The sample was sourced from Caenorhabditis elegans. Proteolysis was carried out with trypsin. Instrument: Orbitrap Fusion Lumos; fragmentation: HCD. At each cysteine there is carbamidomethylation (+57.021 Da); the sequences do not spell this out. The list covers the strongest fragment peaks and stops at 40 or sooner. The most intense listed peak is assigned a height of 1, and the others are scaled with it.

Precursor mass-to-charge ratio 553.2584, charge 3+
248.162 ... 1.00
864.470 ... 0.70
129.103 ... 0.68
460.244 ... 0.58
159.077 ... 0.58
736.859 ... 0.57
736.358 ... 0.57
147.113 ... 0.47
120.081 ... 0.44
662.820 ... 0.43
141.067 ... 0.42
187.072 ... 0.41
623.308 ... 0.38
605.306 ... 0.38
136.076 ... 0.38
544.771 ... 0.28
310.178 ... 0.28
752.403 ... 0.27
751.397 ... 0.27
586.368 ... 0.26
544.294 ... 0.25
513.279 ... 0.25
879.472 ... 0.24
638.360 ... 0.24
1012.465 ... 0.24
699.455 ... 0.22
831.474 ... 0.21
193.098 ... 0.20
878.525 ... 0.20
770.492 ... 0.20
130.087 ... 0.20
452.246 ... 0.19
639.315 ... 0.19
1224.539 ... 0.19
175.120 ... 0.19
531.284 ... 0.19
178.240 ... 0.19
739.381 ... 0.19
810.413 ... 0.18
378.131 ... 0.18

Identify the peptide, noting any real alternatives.
GEFDDETLKYPDTK
Posterior probability: 0.99
Alternatives: none

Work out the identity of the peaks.
ion	m/z
y2	248.162
y1-H2O	129.103
y4	460.244
a2	159.077
y12^2 isotope	736.859
y12^2	736.358
y1	147.113
imm(F)	120.081
y11^2	662.820
b2	187.072
y5	623.308
y10^2	605.306
imm(Y)	136.076
y6	751.397
y1-NH3	130.087
FDD internal	378.131

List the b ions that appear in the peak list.
b2.

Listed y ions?
y1, y2, y4, y5, y6, y10, y11 and y12.